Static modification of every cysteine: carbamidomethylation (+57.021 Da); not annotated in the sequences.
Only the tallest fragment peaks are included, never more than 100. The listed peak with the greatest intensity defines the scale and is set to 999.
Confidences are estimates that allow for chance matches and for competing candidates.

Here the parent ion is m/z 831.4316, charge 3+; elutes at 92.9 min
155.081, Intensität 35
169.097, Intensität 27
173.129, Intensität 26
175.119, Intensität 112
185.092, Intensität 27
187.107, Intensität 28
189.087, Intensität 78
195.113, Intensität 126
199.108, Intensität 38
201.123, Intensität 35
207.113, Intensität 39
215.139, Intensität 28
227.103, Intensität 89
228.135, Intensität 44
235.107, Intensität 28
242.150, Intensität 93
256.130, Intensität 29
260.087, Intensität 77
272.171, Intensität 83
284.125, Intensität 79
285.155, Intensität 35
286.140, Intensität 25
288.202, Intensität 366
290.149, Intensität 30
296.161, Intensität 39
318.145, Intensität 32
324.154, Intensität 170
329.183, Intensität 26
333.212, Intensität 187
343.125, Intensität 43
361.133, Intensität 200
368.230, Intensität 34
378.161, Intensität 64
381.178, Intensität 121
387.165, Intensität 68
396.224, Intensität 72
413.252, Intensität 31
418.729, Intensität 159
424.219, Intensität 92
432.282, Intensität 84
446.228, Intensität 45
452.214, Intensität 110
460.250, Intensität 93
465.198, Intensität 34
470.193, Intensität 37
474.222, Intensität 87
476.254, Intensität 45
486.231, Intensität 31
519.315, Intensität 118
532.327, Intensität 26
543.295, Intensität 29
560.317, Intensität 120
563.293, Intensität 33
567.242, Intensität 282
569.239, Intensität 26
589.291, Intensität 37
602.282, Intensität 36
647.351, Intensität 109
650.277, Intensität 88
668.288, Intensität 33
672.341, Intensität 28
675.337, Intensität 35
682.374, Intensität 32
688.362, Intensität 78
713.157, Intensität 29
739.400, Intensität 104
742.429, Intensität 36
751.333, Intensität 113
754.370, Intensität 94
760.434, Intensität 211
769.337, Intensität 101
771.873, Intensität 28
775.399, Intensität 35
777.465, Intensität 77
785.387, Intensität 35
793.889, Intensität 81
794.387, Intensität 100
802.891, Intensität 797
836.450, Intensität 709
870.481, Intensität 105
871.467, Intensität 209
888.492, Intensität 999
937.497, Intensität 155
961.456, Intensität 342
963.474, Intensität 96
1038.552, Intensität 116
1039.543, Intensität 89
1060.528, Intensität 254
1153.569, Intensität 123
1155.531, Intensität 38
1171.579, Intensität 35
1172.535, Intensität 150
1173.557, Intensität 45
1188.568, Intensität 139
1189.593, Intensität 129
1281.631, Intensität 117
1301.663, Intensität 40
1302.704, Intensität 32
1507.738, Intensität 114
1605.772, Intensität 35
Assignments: internal-PG (155.081), b(2)-NH3+ (169.097), internal-SL-CO (173.129), internal-SV (187.107), internal-PP (195.113), internal-TP (199.108), internal-SL (201.123), internal-FS-CO (207.113), internal-PE (227.103), internal-VQ (228.135), internal-FS (235.107), internal-LQ (242.150), internal-TPG (256.130), internal-PEG (284.125), internal-GVQ (285.155), internal-PGY (318.145), internal-PPE (324.154), internal-SLQ (329.183), y(3)+ (333.212), internal-PPEG (381.178), b(4)-NH3+ (396.224), b(4)+ (413.252), y(8)++ (418.729), y(4)+ (432.282), internal-QPPE (452.214), y(9)-H2O++ (460.250), y(5)+ (519.315), a(5)+ (532.327), b(5)-NH3+ (543.295), b(5)+ (560.317), internal-PPEGAD (567.242), b(6)+ (647.351), y(6)+ (682.374), y(7)+ (739.400), b(7)-H2O+ (742.429), y(15)++ (754.370), b(7)+ (760.434), y(16)-H2O++ (793.889), y(16)-NH3++ (794.387), y(16)++ (802.891), y(8)+ (836.450), b(8)-H2O+ (870.481), b(8)-NH3+ (871.467), b(8)+ (888.492), y(9)+ (937.497), y(10)+ (1038.552), y(11)+ (1153.569), y(13)+ (1281.631), y(15)+ (1507.738)
Shortlist:
1) KGVQFSLQPPEGADTTPGYSVSVK: probable, 90%
Modified residues: none | Precursor mass error: +5.4 ppm | Intensity explained: 63% | Cleavages seen: 16 of 23 | Taxon: Ruegeria pomeroyi | Precursor neutral mass: 2491.273 Da | Residues whose order the peaks leave open: K1-Q4, P10-E11, G12-A13, S22-K24
Another precursor seems to contribute: TSGDIQVEGSVEGDIR (2+), giving y(1)+ (175.119), b(2)+ (189.087), y(2)+ (288.202), b(4)+ (361.133), b(5)+ (474.222), y(5)+ (589.291), b(6)+ (602.282), y(6)+ (688.362), y(7)+ (775.399), y(9)+ (961.456), y(10)+ (1060.528), y(12)+ (1301.663)

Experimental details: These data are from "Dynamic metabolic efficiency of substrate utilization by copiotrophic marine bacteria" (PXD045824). Species listed for the study: Alteromonas macleodii and Ruegeria pomeroyi DSS-3. Peptides were generated by digestion with trypsin. The spectra were recorded on Orbitrap Fusion.